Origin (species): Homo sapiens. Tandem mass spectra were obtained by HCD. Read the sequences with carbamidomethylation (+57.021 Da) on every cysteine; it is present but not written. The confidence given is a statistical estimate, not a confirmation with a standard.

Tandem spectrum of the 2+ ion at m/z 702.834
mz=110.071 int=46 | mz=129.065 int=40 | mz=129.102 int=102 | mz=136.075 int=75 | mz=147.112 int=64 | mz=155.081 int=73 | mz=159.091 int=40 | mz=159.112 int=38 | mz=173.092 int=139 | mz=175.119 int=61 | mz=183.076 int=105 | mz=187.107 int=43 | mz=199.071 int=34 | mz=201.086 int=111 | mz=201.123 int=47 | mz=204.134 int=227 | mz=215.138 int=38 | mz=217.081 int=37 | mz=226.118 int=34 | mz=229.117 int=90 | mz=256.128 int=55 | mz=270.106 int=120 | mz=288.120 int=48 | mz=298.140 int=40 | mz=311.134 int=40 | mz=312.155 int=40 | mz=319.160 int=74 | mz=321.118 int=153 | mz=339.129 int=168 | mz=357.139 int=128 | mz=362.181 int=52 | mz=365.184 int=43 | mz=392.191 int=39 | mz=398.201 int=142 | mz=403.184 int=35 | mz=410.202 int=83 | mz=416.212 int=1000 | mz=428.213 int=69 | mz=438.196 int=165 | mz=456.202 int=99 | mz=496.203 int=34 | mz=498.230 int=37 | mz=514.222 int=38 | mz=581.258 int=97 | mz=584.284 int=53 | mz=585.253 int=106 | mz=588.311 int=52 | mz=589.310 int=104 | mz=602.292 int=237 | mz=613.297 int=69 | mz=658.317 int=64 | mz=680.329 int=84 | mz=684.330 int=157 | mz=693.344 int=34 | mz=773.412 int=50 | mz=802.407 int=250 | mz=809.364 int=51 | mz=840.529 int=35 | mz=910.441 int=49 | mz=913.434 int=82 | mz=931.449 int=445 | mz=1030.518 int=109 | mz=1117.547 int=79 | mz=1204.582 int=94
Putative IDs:
1. EASSVEVTWPDGK | 99%
Chemical formula: C61H93N15O23
Calculated monoisotopic mass: 1403.6569 Da
Share of listed intensity explained: 62%
From protein: Cartilage acidic protein 1 (CRTAC1, Q9NQ79)
Protein's organism: Homo sapiens
Observed mass: 1403.653 Da
Order taken from the database: E1-A2, V7-T8
Fragment annotation: 129.102 = y(1)-H2O; 147.112 = y(1); 159.091 = imm(W); 173.092 = a(2); 183.076 = b(2)-H2O; 187.107 = y(2)-NH3; 201.086 = b(2); 201.123 = int. VT; 204.134 = y(2); 229.117 = int. VE; 270.106 = b(3)-H2O; 288.120 = b(3); 319.160 = y(3); 357.139 = b(4)-H2O; 398.201 = y(4)-H2O; 403.184 = int. SSVE; 416.212 = y(4); 584.284 = y(5)-H2O; 585.253 = b(6)-H2O; 602.292 = y(5); 802.407 = y(7); 913.434 = y(8)-H2O; 931.449 = y(8); 1030.518 = y(9); 1117.547 = y(10); 1204.582 = y(11)